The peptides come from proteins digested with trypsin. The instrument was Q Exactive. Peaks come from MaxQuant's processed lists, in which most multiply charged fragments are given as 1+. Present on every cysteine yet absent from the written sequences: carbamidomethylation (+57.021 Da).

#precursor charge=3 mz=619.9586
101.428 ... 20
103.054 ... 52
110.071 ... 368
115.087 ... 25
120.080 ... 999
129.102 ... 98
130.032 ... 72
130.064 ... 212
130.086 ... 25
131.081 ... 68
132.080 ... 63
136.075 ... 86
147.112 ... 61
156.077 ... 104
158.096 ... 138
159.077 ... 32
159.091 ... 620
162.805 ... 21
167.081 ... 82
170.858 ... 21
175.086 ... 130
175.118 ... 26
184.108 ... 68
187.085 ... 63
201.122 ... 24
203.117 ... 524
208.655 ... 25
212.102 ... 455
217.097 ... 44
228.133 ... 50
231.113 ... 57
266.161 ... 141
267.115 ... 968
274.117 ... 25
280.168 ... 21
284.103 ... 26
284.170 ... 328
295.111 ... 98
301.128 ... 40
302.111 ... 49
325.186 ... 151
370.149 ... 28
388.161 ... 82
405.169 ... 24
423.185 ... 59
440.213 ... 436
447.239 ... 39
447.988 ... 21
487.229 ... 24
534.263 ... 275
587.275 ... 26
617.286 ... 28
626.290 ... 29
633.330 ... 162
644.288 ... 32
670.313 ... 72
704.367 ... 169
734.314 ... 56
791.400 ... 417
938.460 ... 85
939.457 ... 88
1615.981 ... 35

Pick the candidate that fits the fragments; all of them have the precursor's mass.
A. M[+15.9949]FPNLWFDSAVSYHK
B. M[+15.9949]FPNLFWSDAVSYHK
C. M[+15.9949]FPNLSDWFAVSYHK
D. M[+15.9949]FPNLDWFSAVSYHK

Which one? D, M[+15.9949]FPNLDWFSAVSYHK.

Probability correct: 99%
Ion assignments:
110.07,imm(H)
120.08,imm(F)
129.10,y1-H2O
130.09,y1-NH3
131.08,SA-CO internal
136.08,imm(Y)
147.11,y1
159.08,SA internal
159.09,imm(W)
184.11,PN-CO internal
212.10,PN internal
228.13,NL internal
231.11,b2-CH4SO
266.16,y2-H2O
267.12,a2
274.12,DW-CO internal
284.17,y2
295.11,b2
301.13,YH internal
302.11,DW internal
325.19,PNL internal
370.15,SYH-H2O internal
388.16,SYH internal
440.21,PNLD internal
447.24,y3
487.23,VSYH internal
534.26,y4
626.29,PNLDW internal
633.33,y5
670.31,b6-CH4SO
704.37,y6
734.31,b6
791.40,y7
938.46,y8
939.46,y8 13C